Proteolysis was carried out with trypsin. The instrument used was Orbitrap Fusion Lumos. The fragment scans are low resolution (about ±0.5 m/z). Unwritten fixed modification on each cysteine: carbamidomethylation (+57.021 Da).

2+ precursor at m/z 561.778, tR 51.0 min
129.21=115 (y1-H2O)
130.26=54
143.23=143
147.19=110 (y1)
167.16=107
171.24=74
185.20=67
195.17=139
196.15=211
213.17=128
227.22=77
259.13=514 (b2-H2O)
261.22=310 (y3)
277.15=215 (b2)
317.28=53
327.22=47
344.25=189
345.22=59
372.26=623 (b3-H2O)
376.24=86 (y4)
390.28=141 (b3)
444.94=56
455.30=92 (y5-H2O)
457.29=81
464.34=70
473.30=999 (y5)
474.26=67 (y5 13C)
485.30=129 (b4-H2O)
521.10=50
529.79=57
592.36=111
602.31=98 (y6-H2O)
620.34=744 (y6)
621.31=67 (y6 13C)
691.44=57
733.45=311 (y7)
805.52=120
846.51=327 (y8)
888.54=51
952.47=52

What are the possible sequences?
EM(ox)LLFPDGGK
Assignment confidence: confident

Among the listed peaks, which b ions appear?
b2 and b3.